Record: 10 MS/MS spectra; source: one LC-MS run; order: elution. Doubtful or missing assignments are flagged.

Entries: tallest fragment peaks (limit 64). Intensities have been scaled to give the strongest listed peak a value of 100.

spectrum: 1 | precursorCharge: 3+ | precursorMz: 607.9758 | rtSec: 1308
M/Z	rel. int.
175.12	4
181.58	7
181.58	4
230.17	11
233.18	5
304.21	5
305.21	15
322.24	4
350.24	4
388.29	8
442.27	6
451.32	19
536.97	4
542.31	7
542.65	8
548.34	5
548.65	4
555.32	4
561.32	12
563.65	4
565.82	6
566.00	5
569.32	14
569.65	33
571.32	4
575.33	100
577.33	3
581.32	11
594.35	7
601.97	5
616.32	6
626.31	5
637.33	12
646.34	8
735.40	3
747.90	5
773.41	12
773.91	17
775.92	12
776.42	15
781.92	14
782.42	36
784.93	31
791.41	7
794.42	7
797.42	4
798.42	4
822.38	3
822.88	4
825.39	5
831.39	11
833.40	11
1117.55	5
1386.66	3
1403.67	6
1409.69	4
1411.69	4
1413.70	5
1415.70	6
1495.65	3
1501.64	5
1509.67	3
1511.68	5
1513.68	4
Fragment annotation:
mz,ion
575.33,parent-H3PO4+++
451.32,y1
305.21,whole tag
442.27,b1
626.31,y7++
601.97,parent-H2O+++
571.32,b2
Sequence: (tmtpro)-HESQRDY(ph)AK(tmtpro), probability 0.70; else (tmtpro)-HES(ph)QRDYAK(tmtpro), probability 0.20
Species: Mus musculus

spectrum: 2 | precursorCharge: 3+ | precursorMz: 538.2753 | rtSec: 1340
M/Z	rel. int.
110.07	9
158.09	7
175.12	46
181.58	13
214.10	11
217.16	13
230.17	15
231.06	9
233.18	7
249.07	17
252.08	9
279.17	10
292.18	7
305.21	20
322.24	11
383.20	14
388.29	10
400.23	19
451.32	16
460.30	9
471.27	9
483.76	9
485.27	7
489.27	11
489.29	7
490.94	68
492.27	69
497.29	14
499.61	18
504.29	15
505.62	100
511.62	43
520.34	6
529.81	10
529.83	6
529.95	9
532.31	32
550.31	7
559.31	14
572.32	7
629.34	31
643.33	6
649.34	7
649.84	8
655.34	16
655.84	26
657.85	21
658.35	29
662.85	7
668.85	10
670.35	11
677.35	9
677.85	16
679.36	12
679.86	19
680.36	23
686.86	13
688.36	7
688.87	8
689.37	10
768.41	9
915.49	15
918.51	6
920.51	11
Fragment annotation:
mz,ion
505.62,parent-H3PO4+++
492.27,y10++
175.12,y1
532.31,b3-H3PO4
629.34,y7
305.21,whole tag
400.23,y4
383.20,y4-NH3
768.41,y8-NH3
471.27,y5
483.76,y10-NH3++
572.32,y6
158.09,y1-NH3
Sequence: (tmtpro)-GTS(ph)PTRGTAPGAR, probability 0.90; else (tmtpro)-GT(ph)SPTRGTAPGAR, probability 0.05
Mods: a TMTpro tag on the N-terminus and phosphorylation on S3
Species: Mus musculus

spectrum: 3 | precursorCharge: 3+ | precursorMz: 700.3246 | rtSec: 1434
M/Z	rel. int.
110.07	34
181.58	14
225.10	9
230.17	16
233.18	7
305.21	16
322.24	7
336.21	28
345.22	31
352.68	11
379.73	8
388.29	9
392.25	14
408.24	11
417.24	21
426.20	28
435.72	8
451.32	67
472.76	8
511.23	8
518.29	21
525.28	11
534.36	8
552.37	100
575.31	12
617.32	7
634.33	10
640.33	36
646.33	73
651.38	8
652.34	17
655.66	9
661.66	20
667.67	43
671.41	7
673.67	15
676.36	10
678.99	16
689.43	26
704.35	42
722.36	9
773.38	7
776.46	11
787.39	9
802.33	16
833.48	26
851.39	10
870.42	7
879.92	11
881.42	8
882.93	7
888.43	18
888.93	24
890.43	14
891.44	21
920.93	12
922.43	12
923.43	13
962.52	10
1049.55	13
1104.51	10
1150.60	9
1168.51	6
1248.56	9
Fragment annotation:
mz,ion
552.37,y2
451.32,y1
667.67,parent-H3PO4+++
704.35,b5-H3PO4
110.07,imm H
345.22,y3++
336.21,y3-H2O++
689.43,y3
833.48,y5
518.29,b3-H3PO4
417.24,y5++
802.33,b5
305.21,whole tag
678.99,parent-CH4SO+++
392.25,b1
1049.55,y7
575.31,b4-H3PO4
525.28,y7++
776.46,y4
408.24,y5-H2O++
851.39,b6-H3PO4
962.52,y6
1150.60,y8
225.10,internal SH
379.73,y4-H2O++
534.36,y2-H2O
472.76,y6-H2O++
671.41,y3-H2O
1168.51,b9-H3PO4
Sequence: (tmtpro)-SGS(ph)GEM(ox)TSEGSHTK(tmtpro), probability 0.95
Mods: a TMTpro tag on the N-terminus, phosphorylation on S3, oxidation on M6 and a TMTpro tag on K14
Species: Mus musculus

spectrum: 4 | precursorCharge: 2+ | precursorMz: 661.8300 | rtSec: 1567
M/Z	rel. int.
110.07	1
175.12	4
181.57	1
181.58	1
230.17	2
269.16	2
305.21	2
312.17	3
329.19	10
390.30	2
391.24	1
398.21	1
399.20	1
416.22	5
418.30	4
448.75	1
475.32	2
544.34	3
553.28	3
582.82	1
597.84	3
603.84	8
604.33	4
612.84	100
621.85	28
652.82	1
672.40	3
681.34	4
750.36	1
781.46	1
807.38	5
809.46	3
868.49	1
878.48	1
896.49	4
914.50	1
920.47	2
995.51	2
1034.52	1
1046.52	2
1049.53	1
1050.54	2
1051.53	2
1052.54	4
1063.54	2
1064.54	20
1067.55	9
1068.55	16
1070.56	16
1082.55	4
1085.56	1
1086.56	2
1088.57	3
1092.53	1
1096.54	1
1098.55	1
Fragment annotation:
mz,ion
612.84,parent-H3PO4++
329.19,y3
416.22,y4
807.38,y8-H3PO4
418.30,b1
896.49,b6-H3PO4
681.34,y6
175.12,y1
312.17,y3-NH3
544.34,b3-H3PO4
672.40,b4-H3PO4
553.28,y5
809.46,b5-H3PO4
390.30,a1
305.21,whole tag
475.32,b2
398.21,y4-H2O
448.75,b6-H3PO4++
652.82,parent-H2O++
750.36,y7-H3PO4
110.07,imm H
399.20,y4-NH3
Sequence: (tmtpro)-LGS(ph)QHSPGR, probability 0.99
Mods: a TMTpro tag on the N-terminus and phosphorylation on S3

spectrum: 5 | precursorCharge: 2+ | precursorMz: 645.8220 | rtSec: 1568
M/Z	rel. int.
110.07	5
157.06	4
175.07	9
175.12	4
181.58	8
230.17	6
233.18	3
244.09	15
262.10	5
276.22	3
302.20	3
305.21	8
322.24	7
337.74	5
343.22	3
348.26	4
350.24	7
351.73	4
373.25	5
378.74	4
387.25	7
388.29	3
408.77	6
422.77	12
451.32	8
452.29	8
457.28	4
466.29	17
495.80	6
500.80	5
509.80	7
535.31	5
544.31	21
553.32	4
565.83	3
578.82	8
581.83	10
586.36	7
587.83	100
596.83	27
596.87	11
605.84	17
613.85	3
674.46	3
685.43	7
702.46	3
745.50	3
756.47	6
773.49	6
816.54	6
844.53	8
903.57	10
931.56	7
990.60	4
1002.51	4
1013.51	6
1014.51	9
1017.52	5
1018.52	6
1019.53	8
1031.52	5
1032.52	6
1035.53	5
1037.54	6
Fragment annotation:
mz,ion
596.83,parent-H3PO4++
544.31,b9-H3PO4++
466.29,b7++
422.77,b6++
903.57,a7
175.07,y2-H3PO4
305.21,whole tag
844.53,b6
509.80,b8++
931.56,b7
387.25,b5++
586.36,b3-NH3
685.43,b4-NH3
816.54,a6
773.49,b5
756.47,b5-NH3
500.80,b8-H2O++
262.10,y3-H3PO4
378.74,b5-NH3++
457.28,b7-H2O++
702.46,b4
745.50,a5
674.46,a4
Sequence: (tmtpro)-RAAVAASSS(ph)S, probability 0.90; else (tmtpro)-RAAVAASS(ph)SS, probability 0.05
Mods: a TMTpro tag on the N-terminus and phosphorylation on S9
Species: Mus musculus

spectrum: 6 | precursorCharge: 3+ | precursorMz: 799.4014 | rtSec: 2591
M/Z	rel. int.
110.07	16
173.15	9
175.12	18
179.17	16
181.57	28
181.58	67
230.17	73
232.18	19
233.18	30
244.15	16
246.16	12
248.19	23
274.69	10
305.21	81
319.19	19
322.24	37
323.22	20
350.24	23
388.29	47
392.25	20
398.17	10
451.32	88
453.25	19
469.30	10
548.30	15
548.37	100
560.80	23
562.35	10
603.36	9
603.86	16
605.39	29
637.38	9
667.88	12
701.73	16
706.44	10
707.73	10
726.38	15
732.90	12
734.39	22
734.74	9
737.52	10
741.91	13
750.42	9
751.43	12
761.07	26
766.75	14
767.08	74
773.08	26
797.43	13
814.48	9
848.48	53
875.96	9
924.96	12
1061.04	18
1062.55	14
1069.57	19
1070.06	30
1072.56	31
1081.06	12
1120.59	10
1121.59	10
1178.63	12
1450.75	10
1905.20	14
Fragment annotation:
mz,ion
451.32,y1
305.21,whole tag
848.48,y6
560.80,b8-H3PO4++
392.25,b1
319.19,y3++
548.30,b3-H3PO4
751.43,y5
1178.63,y9
1121.59,b8-H3PO4 13C
1450.75,b11-H3PO4
398.17,internal PGGAD
1120.59,b8-H3PO4
637.38,y3
875.96,y14++
Sequence: (tmtpro)-SSS(ph)TRSIDTQTPGGADK(tmtpro), probability 0.60; else (tmtpro)-SS(ph)STRSIDTQTPGGADK(tmtpro), probability 0.25
Species: Mus musculus

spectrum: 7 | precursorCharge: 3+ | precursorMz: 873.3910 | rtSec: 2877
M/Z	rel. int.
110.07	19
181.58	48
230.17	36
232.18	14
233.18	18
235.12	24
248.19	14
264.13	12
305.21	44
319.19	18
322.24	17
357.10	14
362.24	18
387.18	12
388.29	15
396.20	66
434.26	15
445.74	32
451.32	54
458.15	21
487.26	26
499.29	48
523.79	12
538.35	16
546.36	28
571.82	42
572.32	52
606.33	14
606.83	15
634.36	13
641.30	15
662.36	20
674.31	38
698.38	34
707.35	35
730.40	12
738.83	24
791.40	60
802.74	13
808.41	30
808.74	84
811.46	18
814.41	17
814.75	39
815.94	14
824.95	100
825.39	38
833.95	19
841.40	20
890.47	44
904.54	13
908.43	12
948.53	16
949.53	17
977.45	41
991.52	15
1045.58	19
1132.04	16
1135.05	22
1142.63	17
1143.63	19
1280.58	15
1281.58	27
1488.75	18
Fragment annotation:
mz,ion
451.32,y1
572.32,y7++ 13C
305.21,whole tag
571.82,y7++
977.45,b8-H3PO4
707.35,b4
698.38,y3
1045.58,y6
110.07,imm H
1143.63,y7 13C
362.24,b1
811.46,y4
949.53,y5 13C
1142.63,y7
948.53,y5
538.35,y2
606.83,y8-H3PO4++ 13C
606.33,y8-H3PO4++
908.43,b7
Sequence: (tmtpro)-GTEDGSGS(ph)PHS(ph)PPHLC(cam)SK(tmtpro), probability 0.95
Mods: a TMTpro tag on the N-terminus, phosphorylation on S8, phosphorylation on S11, carbamidomethylation on C16 and a TMTpro tag on K18
Species: Mus musculus

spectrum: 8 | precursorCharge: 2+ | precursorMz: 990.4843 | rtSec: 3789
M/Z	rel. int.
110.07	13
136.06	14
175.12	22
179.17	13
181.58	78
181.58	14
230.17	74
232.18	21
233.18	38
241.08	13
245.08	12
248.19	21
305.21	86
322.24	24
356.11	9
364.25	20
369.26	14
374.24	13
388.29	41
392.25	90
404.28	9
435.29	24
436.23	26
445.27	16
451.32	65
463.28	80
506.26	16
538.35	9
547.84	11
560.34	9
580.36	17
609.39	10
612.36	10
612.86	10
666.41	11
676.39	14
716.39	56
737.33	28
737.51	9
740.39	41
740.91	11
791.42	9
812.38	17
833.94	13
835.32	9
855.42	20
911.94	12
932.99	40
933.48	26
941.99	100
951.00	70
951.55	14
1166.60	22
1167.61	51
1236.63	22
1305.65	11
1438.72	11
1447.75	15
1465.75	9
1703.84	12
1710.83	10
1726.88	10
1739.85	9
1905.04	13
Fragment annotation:
mz,ion
392.25,b1
305.21,whole tag
463.28,b2
451.32,y1
716.39,b5-H3PO4
740.39,y3
435.29,a2
1166.60,y7
364.25,a1
855.42,y4
580.36,y2
445.27,b2-H2O
560.34,b3
Sequence: (tmtpro)-SAPSS(ph)PTLDC(cam)EK(tmtpro), probability 0.70; else (tmtpro)-SAPS(ph)SPTLDC(cam)EK(tmtpro), probability 0.25
Species: Mus musculus

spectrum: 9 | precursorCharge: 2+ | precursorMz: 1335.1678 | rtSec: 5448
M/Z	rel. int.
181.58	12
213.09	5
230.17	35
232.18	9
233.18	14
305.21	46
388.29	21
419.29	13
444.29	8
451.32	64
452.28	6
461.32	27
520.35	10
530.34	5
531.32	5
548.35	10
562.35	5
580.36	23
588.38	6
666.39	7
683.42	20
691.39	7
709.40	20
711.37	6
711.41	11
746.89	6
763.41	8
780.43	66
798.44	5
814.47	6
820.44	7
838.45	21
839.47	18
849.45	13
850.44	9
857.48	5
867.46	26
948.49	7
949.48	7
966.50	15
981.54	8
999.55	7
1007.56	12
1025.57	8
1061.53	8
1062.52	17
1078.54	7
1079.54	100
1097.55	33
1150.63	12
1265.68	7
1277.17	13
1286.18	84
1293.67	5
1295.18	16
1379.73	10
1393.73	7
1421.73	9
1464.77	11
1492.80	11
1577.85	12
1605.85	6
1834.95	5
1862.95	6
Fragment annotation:
mz,ion
1079.54,b7-H3PO4
1286.18,parent-H3PO4++
780.43,b4-H2O
451.32,y1
305.21,whole tag
461.32,b1
867.46,b5-H3PO4
580.36,y2
838.45,y4
683.42,a3
709.40,y3
966.50,y5
1150.63,y7
711.41,b3
520.35,a2
548.35,b2
1379.73,y9
1421.73,b10-H3PO4
949.48,y5-NH3
820.44,y4-H2O
691.39,y3-H2O
948.49,y5-H2O
711.37,b10-H3PO4++
746.89,b11-H3PO4++
1862.95,b14-H3PO4
1605.85,b12-H3PO4
531.32,b2-NH3
1293.67,b9-H3PO4
798.44,b4
213.09,internal PD
530.34,b2-H2O
562.35,y2-H2O
Sequence: (tmtpro)-RSYSS(ph)PDITQALQEEEK(tmtpro), probability 0.95
Mods: a TMTpro tag on the N-terminus, phosphorylation on S5 and a TMTpro tag on K17
Species: Mus musculus

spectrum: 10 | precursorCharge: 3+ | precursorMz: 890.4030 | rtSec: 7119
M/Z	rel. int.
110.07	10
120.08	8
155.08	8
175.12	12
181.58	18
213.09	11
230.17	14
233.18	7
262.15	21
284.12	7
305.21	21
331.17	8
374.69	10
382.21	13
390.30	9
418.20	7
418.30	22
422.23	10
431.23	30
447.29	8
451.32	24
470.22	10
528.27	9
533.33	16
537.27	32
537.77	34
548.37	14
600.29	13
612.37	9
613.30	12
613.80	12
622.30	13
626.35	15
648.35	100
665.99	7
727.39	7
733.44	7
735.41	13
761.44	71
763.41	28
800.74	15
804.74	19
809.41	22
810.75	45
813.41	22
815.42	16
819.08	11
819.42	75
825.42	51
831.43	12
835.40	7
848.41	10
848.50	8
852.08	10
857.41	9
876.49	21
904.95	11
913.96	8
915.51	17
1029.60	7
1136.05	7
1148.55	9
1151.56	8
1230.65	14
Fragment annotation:
mz,ion
648.35,b3
761.44,b4
537.77,y10-H3PO4++ 13C
537.27,y10-H3PO4++
431.23,y8-H3PO4++
418.30,b1
262.15,y2
305.21,whole tag
915.51,b6
533.33,b2
1230.65,b9
175.12,y1
470.22,internal PGLSD
374.69,y7-H3PO4++
390.30,a1
331.17,y3-H3PO4
733.44,a4
418.20,y4-H3PO4
Sequence: (tmtpro)-IDDIPGLSDTS(ph)PDLSSRSS(ph)SR, probability 0.60; else (tmtpro)-IDDIPGLSDTS(ph)PDLSSRS(ph)SSR, probability 0.15; else (tmtpro)-IDDIPGLSDTS(ph)PDLSSRSSS(ph)R, probability 0.05

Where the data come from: The sample was prepared from Mus musculus. Conditions of this sample: material: bone marrow-derived macrophages. Proteins were subjected to digestion with trypsin. Setup: Orbitrap Eclipse, HCD.